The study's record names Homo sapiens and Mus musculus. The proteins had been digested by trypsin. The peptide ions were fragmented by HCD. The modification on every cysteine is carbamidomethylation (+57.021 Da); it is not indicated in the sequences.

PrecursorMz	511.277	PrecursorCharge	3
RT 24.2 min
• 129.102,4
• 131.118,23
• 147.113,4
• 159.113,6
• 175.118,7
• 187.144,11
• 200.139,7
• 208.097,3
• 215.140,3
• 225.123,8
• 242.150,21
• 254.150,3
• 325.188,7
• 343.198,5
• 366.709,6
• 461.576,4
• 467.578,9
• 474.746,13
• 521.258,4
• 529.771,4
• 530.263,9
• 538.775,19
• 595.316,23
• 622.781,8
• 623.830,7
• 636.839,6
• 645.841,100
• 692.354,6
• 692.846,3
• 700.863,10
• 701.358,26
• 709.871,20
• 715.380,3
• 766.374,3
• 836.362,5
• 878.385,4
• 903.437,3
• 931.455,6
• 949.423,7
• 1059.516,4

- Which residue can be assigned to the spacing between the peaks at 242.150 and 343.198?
  Measured gap 101.048 versus residue mass 101.048: a match to threonine (T).

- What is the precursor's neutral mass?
  It comes to 1530.809 Da, via (m/z − 1.00728) × 3.

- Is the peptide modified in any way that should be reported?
  No.

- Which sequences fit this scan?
  LQTLQSENSSLRR (prob. 99%)

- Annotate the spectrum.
  175.12: y1, 366.71: y6 2+, 474.75: y8 2+, 538.78: y9 2+, 595.32: y10 2+, 645.84: y11 2+, 709.87: y12 2+, 242.15: b2, 343.20: b3, 715.38: y6-NH3, 931.46: y8-NH3, 1059.52: y9-NH3, 529.77: y9-H2O 2+, 530.26: y9-NH3 2+, 636.84: y11-H2O 2+, 700.86: y12-H2O 2+, 701.36: y12-NH3 2+, 225.12: b2-NH3, 325.19: b3-H2O, 187.14: internal-TL-CO, 215.14: internal-TL

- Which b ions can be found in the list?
  b2 and b3.

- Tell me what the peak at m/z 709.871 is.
  For m/z 709.871, the assignment is y12 2+: the last 12 residues (QTLQSENSSLRR), charge 2+.

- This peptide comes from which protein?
  ARF GTPase-activating protein GIT2 (Git2, Q9JLQ2, Mus musculus), residues 414 to 426.